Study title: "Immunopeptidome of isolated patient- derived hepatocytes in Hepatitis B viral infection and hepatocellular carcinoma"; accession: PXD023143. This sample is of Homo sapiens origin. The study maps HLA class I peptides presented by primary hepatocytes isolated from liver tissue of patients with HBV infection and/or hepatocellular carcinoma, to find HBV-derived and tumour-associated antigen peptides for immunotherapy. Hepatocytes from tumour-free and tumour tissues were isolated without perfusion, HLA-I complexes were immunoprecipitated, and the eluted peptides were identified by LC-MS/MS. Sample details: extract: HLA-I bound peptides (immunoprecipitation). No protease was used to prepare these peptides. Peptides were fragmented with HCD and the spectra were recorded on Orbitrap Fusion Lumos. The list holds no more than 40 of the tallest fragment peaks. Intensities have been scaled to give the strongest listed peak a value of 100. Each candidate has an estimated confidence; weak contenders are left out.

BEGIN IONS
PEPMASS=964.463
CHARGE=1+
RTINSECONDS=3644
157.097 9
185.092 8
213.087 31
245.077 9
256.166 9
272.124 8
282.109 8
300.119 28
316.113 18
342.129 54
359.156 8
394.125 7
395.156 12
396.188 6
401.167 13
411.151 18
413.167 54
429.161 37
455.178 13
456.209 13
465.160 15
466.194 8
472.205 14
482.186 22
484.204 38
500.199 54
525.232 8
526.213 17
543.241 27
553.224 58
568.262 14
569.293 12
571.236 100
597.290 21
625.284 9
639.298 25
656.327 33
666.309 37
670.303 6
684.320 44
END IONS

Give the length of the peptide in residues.
A total of 9 residues.

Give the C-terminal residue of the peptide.
Y, tyrosine.

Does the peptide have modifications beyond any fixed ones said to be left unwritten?
Nope.

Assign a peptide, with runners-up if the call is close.
SPDEAALVY, very strong

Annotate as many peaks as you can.
- a2, 157.10
- b2, 185.09
- PD internal, 213.09
- DE internal, 245.08
- AAL internal, 256.17
- a3, 272.12
- b3, 300.12
- DEA internal, 316.11
- PDE internal, 342.13
- a4, 401.17
- b4-H2O, 411.15
- PDEA internal, 413.17
- b4, 429.16
- a5, 472.21
- b5-H2O, 482.19
- PDEAA internal, 484.20
- b5, 500.20
- a6, 543.24
- b6-H2O, 553.22
- b6, 571.24
- PDEAAL internal, 597.29
- a7, 656.33
- b7-H2O, 666.31
- b7, 684.32

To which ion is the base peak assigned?
m/z: 571.236 | Ion: b6 | Description: the first 6 residues (SPDEAA), charge 1+